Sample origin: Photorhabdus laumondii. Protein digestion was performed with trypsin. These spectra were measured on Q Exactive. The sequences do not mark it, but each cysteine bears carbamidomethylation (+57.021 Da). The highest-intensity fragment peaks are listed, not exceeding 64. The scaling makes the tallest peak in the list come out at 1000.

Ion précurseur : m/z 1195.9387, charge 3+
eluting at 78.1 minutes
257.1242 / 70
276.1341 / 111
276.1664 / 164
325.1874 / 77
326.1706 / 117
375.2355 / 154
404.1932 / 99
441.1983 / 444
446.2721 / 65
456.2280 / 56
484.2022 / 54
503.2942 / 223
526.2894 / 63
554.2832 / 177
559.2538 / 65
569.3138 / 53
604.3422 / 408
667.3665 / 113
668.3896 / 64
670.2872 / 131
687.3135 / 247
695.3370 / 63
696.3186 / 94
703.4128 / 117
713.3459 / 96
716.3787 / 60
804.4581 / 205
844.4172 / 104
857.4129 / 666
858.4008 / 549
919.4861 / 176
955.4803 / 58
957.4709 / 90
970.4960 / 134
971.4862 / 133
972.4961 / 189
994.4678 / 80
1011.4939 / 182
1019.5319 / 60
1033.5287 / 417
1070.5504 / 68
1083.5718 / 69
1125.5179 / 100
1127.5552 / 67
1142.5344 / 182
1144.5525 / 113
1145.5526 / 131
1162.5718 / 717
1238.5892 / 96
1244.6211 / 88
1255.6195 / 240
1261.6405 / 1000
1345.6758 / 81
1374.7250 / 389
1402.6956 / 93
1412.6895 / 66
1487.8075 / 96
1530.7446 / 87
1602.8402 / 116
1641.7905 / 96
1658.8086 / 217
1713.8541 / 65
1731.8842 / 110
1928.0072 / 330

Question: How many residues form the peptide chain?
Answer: 32 residues.

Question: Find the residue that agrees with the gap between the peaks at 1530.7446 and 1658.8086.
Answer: The distance between the peaks is 128.0640, which fits the residue mass of glutamine (Q), 128.0586.

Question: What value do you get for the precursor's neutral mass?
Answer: By the relation M = (m/z − 1.00728) × 3, M is 3584.794 Da.

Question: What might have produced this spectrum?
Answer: MALENQPNLMIFQQPVEDLIVENDTVTGAVTR
Probability: 99%

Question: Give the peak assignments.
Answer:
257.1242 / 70 QQ internal
276.1341 / 111 FQ internal
276.1664 / 164 y2+
325.1874 / 77 PNL internal
326.1706 / 117 PVE internal
375.2355 / 154 y3+
404.1932 / 99 FQQ internal
441.1983 / 444 PVED internal
446.2721 / 65 y4+
456.2280 / 56 PNLM internal
484.2022 / 54 ?
503.2942 / 223 y5+
526.2894 / 63 ?
554.2832 / 177 PVEDL internal
559.2538 / 65 b5+
569.3138 / 53 PNLMI internal
604.3422 / 408 y6+
667.3665 / 113 PVEDLI internal
668.3896 / 64 ?
670.2872 / 131 b6-NH3+
687.3135 / 247 b6+
695.3370 / 63 ?
696.3186 / 94 ?
703.4128 / 117 y7+
713.3459 / 96 ?
716.3787 / 60 PNLMIF internal
804.4581 / 205 y8+
844.4172 / 104 ?
857.4129 / 666 ?
858.4008 / 549 ?
919.4861 / 176 y9+
955.4803 / 58 ?
957.4709 / 90 ?
970.4960 / 134 ?
971.4862 / 133 ?
972.4961 / 189 ?
994.4678 / 80 b9-NH3+
1011.4939 / 182 b9+
1019.5319 / 60 y19-H2O++
1033.5287 / 417 y10+
1070.5504 / 68 ?
1083.5718 / 69 ?
1125.5179 / 100 b10-NH3+
1127.5552 / 67 ?
1142.5344 / 182 b10+
1144.5525 / 113 y11-H2O+
1145.5526 / 131 y11-NH3+
1162.5718 / 717 y11+
1238.5892 / 96 b11-NH3+
1244.6211 / 88 y12-NH3+
1255.6195 / 240 b11+
1261.6405 / 1000 y12+
1345.6758 / 81 ?
1374.7250 / 389 y13+
1402.6956 / 93 b12+
1412.6895 / 66 ?
1487.8075 / 96 y14+
1530.7446 / 87 b13+
1602.8402 / 116 y15+
1641.7905 / 96 b14-NH3+
1658.8086 / 217 b14+
1713.8541 / 65 y16-H2O+
1731.8842 / 110 y16+
1928.0072 / 330 y18+

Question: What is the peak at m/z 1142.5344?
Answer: m/z 1142.5344 represents b10+, namely the first 10 residues (MALENQPNLM), charge 1+.

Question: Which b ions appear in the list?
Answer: b5, b6, b9, b10, b11, b12, b13 and b14.